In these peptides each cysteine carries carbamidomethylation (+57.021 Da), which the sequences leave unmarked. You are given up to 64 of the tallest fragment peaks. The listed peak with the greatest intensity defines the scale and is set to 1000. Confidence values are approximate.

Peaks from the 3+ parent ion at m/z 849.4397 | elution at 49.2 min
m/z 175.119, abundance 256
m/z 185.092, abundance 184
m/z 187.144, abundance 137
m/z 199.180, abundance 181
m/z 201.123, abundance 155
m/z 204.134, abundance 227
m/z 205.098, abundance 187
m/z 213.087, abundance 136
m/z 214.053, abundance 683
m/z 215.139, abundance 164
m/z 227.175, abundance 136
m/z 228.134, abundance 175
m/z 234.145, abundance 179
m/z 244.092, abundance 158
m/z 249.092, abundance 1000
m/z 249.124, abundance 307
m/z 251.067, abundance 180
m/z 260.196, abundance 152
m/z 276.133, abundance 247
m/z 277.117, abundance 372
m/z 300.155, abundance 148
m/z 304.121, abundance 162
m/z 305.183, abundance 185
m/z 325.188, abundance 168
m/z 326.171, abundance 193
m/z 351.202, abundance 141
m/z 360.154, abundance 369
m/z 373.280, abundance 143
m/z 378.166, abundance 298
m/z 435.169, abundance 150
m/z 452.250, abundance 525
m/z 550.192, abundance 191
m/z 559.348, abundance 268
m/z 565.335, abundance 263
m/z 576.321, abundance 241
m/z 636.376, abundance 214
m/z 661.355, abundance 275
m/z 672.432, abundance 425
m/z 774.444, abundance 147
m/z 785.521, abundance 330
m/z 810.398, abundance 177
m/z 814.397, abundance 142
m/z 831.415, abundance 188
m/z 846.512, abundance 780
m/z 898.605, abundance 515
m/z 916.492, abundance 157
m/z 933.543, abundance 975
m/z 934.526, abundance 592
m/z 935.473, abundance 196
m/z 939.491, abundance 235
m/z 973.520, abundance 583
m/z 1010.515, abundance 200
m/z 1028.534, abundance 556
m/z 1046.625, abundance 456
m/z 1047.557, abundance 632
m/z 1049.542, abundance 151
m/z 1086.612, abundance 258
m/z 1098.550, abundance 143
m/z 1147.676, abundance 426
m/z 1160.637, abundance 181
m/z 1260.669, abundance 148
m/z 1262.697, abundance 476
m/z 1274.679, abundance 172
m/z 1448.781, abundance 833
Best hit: FETIPDLIELDHLTVSGDVTFGK
Confidence in the match: highly likely
Alternative assignments: none
Calculated monoisotopic mass: 2545.2952 Da; Mass error: +0.8 ppm; Explained intensity: 18%; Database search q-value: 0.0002
Interpreted peaks:
m/z 175.119, abundance 256, label ?
m/z 185.092, abundance 184, label ?
m/z 187.144, abundance 137, label ?
m/z 199.180, abundance 181, label ?
m/z 201.123, abundance 155, label ?
m/z 204.134, abundance 227, label y2
m/z 205.098, abundance 187, label ?
m/z 213.087, abundance 136, label ?
m/z 214.053, abundance 683, label ?
m/z 215.139, abundance 164, label ?
m/z 227.175, abundance 136, label ?
m/z 228.134, abundance 175, label ?
m/z 234.145, abundance 179, label ?
m/z 244.092, abundance 158, label ?
m/z 249.092, abundance 1000, label ?
m/z 249.124, abundance 307, label a2
m/z 251.067, abundance 180, label ?
m/z 260.196, abundance 152, label ?
m/z 276.133, abundance 247, label ?
m/z 277.117, abundance 372, label b2
m/z 300.155, abundance 148, label ?
m/z 304.121, abundance 162, label ?
m/z 305.183, abundance 185, label ?
m/z 325.188, abundance 168, label ?
m/z 326.171, abundance 193, label ?
m/z 351.202, abundance 141, label y3
m/z 360.154, abundance 369, label b3-H2O
m/z 373.280, abundance 143, label ?
m/z 378.166, abundance 298, label b3
m/z 435.169, abundance 150, label ?
m/z 452.250, abundance 525, label y4
m/z 550.192, abundance 191, label ?
m/z 559.348, abundance 268, label ?
m/z 565.335, abundance 263, label ?
m/z 576.321, abundance 241, label ?
m/z 636.376, abundance 214, label ?
m/z 661.355, abundance 275, label ?
m/z 672.432, abundance 425, label ?
m/z 774.444, abundance 147, label ?
m/z 785.521, abundance 330, label ?
m/z 810.398, abundance 177, label y8
m/z 814.397, abundance 142, label ?
m/z 831.415, abundance 188, label ?
m/z 846.512, abundance 780, label ?
m/z 898.605, abundance 515, label ?
m/z 916.492, abundance 157, label ?
m/z 933.543, abundance 975, label ?
m/z 934.526, abundance 592, label ?
m/z 935.473, abundance 196, label ?
m/z 939.491, abundance 235, label ?
m/z 973.520, abundance 583, label ?
m/z 1010.515, abundance 200, label y10
m/z 1028.534, abundance 556, label y19^2+
m/z 1046.625, abundance 456, label ?
m/z 1047.557, abundance 632, label ?
m/z 1049.542, abundance 151, label ?
m/z 1086.612, abundance 258, label ?
m/z 1098.550, abundance 143, label b20^2+
m/z 1147.676, abundance 426, label ?
m/z 1160.637, abundance 181, label ?
m/z 1260.669, abundance 148, label y12
m/z 1262.697, abundance 476, label ?
m/z 1274.679, abundance 172, label ?
m/z 1448.781, abundance 833, label ?

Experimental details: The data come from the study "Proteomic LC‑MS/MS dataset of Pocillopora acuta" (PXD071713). Source organism: Pocillopora acuta. Recorded for this sample: material: whole larvae (pool of 10); time: planula larva. Proteins were digested with trypsin. The fragmentation method was HCD, and the measurements were made on Q Exactive HF.